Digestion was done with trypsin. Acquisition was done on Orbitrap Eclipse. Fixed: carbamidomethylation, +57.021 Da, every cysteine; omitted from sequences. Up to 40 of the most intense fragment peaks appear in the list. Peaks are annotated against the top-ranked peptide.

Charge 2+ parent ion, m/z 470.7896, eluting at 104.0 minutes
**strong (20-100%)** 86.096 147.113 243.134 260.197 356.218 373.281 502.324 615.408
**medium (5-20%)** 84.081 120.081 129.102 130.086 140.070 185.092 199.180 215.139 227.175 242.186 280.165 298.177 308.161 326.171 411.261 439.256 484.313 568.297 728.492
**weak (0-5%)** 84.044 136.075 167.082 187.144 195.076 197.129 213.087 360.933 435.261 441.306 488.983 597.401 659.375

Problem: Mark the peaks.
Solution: a1 at 84.044, imm. K-NH3 at 84.081, imm. L/I at 86.096, y1-H2O at 129.102, y1-NH3 at 130.086, y1 at 147.113, a2 at 185.092, TI-CO internal at 187.144, b2-H2O at 195.076, TI-H2O internal at 197.129, IL-CO internal at 199.180, b2 at 213.087, TI internal at 215.139, IL internal at 227.175, y2-H2O at 242.186, LE internal at 243.134, y2 at 260.197, a3 at 298.177, b3-H2O at 308.161, b3 at 326.171, ILE internal at 356.218, y3 at 373.281, a4 at 411.261, b4 at 439.256, y4-H2O at 484.313, y4 at 502.324, b5 at 568.297, y5-H2O at 597.401, y5 at 615.408, y6 at 728.492

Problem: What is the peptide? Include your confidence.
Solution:
- (pyro)-QTILEILK [secure]

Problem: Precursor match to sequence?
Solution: Against the calculated m/z of 470.7893, the error is +0.6 ppm.

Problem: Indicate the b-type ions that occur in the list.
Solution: b2, b3, b4 and b5.